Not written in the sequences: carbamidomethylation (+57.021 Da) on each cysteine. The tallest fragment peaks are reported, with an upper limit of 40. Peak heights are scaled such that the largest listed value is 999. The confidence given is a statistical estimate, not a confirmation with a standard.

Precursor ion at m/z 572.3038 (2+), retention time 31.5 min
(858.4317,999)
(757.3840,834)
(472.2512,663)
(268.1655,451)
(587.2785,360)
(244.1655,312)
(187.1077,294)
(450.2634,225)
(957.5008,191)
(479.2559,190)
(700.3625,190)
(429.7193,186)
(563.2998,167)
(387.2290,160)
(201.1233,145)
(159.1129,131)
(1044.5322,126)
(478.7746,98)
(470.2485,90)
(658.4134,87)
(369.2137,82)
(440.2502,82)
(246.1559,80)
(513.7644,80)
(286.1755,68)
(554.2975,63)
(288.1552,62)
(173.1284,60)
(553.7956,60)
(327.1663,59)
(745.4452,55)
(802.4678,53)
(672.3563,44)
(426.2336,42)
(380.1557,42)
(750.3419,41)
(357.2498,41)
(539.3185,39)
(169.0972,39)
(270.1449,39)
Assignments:
- y2 +AR, 246.1559
- y4 +PE, 472.2512
- y5 +D, 587.2785
- y6 +L, 700.3625
- y7 +G, 757.3840
- y8 +T, 858.4317
- y8 2+, 429.7193
- y9 +V, 957.5008
- y9 2+, 479.2559
- y10 +S, 1044.5322
- b2 +VS, 187.1077
- b3 +V, 286.1755
- b7, 672.3563
- y9-H2O 2+, 470.2485
- y10-H2O 2+, 513.7644
- b2-H2O, 169.0972
- b3-H2O, 268.1655
- b4-H2O, 369.2137
- b5-H2O, 426.2336
- b6-H2O, 539.3185
- a2, 159.1129
- p-H2O 2+, 563.2998
- internal VT-CO, 173.1284
- internal VT, 201.1233
- internal SVT-H2O, 270.1449
- internal SVT, 288.1552
Candidate sequences:
- VSVTGLDPEAR: secure
Intensity explained: 80%; Backbone bonds with an ion: 8 of 10; Order taken from the database: P8-E9, A10-R11

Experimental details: Experimental condition: run type: standard. Fragmented by HCD. Sample: chemically synthesised peptides.